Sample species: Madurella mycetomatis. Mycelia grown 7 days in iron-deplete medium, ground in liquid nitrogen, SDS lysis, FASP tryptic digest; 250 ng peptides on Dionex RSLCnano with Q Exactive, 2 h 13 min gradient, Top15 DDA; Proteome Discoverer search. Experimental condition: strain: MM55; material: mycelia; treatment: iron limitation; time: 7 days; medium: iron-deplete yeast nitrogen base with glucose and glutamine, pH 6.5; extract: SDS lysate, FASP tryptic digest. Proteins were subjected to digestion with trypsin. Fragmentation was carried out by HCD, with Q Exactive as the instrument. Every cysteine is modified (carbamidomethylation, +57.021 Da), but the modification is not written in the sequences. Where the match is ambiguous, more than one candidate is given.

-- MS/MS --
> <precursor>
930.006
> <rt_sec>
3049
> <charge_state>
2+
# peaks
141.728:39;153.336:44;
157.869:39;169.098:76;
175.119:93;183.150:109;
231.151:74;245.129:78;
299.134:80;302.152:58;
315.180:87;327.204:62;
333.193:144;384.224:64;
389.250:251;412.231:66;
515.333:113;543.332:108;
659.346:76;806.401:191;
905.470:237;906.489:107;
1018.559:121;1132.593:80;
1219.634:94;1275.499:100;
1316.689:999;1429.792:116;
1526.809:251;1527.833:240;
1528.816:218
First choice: KGFPLPSNIVSQSDLTR - 99%
Modifications: none; Theoretical neutral mass: 1857.9949 Da; Explained intensity: 75%; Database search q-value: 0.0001; Precursor neutral mass: 1857.997 Da; Residues the ladder does not order: K1-F3, S11-D14, L15-T16
Labelled peaks:
1316.689 → y(12)
389.250 → y(3)
1526.809 → y(14)
905.470 → y(8)
806.401 → y(7)
333.193 → b(3)
1018.559 → y(9)
1429.792 → y(13)
515.333 → a(5)
543.332 → b(5)
1219.634 → y(11)
175.119 → y(1)
315.180 → b(3)-H2O
1132.593 → y(10)
299.134 → internal PSN
245.129 → internal FP
169.098 → b(2)-NH3
412.231 → b(4)-H2O
327.204 → internal NIV
302.152 → internal GFP